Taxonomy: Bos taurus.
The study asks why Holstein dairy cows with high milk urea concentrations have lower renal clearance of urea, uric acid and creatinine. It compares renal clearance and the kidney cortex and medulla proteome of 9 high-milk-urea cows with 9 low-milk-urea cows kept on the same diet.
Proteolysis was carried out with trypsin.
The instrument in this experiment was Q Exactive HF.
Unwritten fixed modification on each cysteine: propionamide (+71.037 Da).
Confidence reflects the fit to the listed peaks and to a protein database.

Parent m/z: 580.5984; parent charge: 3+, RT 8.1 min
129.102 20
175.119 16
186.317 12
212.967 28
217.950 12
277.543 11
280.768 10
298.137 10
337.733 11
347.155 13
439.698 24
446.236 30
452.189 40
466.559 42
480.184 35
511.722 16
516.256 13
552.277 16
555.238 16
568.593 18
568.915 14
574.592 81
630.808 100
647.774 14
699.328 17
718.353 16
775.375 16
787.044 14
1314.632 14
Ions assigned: 175.119 [y1 +R], 446.236 [y4 +SPS], 718.353 [y7 +SGQ], 775.375 [y8 +G], 630.808 [y13^2], 699.328 [y14^2 +H], 480.184 [b5], 347.155 [b7^2 +GR], 439.698 [b9^2 +QG], 511.722 [b11^2 +SG], 555.238 [b12^2 +S], 647.774 [b14^2 +GQ], 452.189 [a5], 574.592 [precursor-H2O^3]
Candidates, best first:
1) [Gln->pyro-Glu]-QSSGHGRQGSGSGQSPSR (almost certain)
PTMs: cyclisation to pyroglutamate on the N-terminus | Molecular formula: C66H106N28O28 | Theoretical neutral mass: 1738.7731 Da | Bond coverage: 9 of 17 | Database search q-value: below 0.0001 | From protein: Hornerin (HRNR, Q86YZ3) | Observed mass: 1738.773 Da